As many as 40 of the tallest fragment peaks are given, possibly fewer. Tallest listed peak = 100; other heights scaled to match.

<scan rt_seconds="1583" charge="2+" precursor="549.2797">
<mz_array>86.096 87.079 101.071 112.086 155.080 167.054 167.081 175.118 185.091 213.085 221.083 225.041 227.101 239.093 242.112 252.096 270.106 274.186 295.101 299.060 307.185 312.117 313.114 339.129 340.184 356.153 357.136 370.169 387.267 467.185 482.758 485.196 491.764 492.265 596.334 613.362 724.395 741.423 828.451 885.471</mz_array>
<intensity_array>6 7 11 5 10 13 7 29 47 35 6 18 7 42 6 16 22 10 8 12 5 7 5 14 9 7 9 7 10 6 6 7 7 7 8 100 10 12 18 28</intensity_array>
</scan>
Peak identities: Imm-L/I 86.096, Imm-Q 101.071, Imm-R-NH3 112.086, internal-PG 155.080, y1 175.118, a2 185.091, b2 213.085, internal-PE 227.101, a3 242.112, b3-H2O 252.096, b3 270.106, y2 274.186, y5^2 307.185, b4-H2O 339.129, internal-PEI 340.184, b4 357.136, internal-PGSQ 370.169, y3 387.267, b5-H2O 467.185, y9-H2O^2 482.758, b5 485.196, y9^2 491.764, y9^2 M+1 492.265, y5-NH3 596.334, y5 613.362, y6-NH3 724.395, y6 741.423, y7 828.451, y8 885.471
Candidate: DPGSQPEIVR [0.99]
Modifications: none
Elemental formula: C46H76N14O17
Monoisotopic mass: 1096.5513 Da
Matched intensity: 78%
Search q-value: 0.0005
Protein match: Right handed beta helix domain-containing protein (NITMOv2_0314, A0A0K2G816)
Position in protein: 181-190
Measured neutral mass: 1096.545 Da

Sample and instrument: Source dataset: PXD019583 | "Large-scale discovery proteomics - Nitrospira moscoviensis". The sample was sourced from Nitrospira moscoviensis. Enzyme: trypsin. Instrument of acquisition: Q Exactive.